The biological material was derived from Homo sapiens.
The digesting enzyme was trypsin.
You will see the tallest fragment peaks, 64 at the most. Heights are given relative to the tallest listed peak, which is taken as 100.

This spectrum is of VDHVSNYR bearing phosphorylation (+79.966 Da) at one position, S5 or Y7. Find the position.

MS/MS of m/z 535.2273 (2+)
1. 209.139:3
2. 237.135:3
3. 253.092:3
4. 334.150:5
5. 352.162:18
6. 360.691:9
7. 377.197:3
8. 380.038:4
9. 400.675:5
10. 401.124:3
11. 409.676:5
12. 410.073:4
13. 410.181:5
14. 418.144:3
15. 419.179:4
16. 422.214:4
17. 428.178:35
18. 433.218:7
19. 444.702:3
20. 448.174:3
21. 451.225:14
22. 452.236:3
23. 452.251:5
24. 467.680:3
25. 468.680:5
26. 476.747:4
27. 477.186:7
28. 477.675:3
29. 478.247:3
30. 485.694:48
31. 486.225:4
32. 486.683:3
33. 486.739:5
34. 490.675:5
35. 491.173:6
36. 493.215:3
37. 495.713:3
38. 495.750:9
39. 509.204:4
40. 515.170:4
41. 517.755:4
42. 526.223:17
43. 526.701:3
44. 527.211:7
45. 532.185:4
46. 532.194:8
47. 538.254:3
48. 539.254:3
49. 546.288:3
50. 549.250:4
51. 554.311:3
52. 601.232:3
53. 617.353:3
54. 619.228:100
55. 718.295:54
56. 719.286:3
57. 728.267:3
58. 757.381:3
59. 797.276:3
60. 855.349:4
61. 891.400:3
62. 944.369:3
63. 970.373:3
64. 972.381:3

Checked against y2+ at 418.144, y3+ at 532.194 and b5+ at 538.254: Y7 fits, no fit for S5. Y7 is the modified position, so the peptide reads VDHVSNY[+79.9663]R.

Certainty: very strong
Annotation:
mz,ion
209.139,internal HV-CO
237.135,internal HV
253.092,internal DH
334.150,b3-H2O+
352.162,b3+
401.124,y2-NH3+
418.144,y2+
419.179,y6-H2O++
428.178,y6++
433.218,b4-H2O+
448.174,b7++
451.225,b4+
477.186,y7-NH3++
485.694,y7++
515.170,y3-NH3+
526.223,precursor-H2O++
532.194,y3+
538.254,b5+
619.228,y4+
718.295,y5+
855.349,y6+
970.373,y7+